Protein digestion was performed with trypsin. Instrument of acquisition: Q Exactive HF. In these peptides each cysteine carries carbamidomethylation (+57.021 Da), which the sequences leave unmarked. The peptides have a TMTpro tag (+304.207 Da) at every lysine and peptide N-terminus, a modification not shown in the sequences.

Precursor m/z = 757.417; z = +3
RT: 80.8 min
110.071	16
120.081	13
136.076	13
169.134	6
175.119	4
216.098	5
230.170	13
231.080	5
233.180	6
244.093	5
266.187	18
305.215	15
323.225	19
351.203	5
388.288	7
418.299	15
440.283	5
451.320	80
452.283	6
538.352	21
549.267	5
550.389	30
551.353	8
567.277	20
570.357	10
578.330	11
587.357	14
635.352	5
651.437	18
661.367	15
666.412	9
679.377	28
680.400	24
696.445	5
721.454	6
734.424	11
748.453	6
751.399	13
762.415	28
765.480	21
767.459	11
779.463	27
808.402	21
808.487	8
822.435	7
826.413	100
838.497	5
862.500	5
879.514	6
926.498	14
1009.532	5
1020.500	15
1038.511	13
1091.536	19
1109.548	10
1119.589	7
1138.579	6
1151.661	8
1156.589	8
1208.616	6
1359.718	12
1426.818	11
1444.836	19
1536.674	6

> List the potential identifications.
LCTM[Oxidation]PPVGTDLNTVK
Confidence: 99%
Close rivals: none close

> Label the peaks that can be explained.
* 216.10 = int(NT)
* 305.22 = tag ion
* 351.20 = int(PPVG)
* 418.30 = b_1
* 451.32 = y_1
* 550.39 = y_2
* 567.28 = int(PPVGTD)
* 578.33 = b_2
* 651.44 = y_3
* 661.37 = b_3-H2O
* 679.38 = b_3
* 748.45 = y_4-NH3
* 762.42 = b_4-CH4SO
* 765.48 = y_4
* 808.40 = b_4-H2O
* 826.41 = b_4
* 1119.59 = b_7
* 1151.66 = y_8
* 1426.82 = y_11-H2O
* 1444.84 = y_11

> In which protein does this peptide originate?
Microtubule-actin cross-linking factor 1 (Macf1, D3ZHV2), residues 4178 to 4192.